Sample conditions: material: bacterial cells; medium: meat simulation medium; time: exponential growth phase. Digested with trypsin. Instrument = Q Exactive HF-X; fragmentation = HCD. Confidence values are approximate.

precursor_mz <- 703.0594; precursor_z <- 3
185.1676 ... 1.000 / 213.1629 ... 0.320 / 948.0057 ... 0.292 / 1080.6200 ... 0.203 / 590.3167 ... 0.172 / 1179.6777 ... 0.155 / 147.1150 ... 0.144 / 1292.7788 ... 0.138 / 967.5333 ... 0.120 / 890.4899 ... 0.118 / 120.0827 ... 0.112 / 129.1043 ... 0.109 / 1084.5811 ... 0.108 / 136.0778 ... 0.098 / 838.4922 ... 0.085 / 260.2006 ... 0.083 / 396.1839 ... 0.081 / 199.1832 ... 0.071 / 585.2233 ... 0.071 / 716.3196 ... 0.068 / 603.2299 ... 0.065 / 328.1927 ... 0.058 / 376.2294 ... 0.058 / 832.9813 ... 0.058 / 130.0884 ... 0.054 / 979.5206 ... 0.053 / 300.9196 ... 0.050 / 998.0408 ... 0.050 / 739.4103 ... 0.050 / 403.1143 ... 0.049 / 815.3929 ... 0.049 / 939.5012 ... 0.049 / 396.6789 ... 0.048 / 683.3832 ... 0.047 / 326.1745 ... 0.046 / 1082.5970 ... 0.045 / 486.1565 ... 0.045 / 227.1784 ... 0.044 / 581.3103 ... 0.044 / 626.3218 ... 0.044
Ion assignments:
147.1150,y(1) +K
260.2006,y(2) +I
838.4922,y(7)
967.5333,y(8) +E
1080.6200,y(9) +I
1292.7788,y(11) +LV
832.9813,y(15)^2
890.4899,y(16)^2 +N(deam)
948.0057,y(17)^2 +D
213.1629,b(2) +LV
328.1927,b(3) +D
716.3196,b(7)
815.3929,b(8) +V
129.1043,y(1)-18
130.0884,y(1)-17
939.5012,y(17)-17^2
185.1676,a(2)
403.1143,internal DN(deam)GD
Candidate sequences:
- LVDN(deam)GDTVLVIEHNLDVIK 0.98
Formula: C93H155N23O32
Error: +16.8 ppm
Share of listed intensity explained: 66%
Protein: UvrABC system protein A (uvrA, A0A2X0SCH9)
Location: 877-895
Organism: Brochothrix thermosphacta
Observed mass: 2106.156 Da
Order taken from the database: L1-V2, G5-T7, L9-V10, H13-V17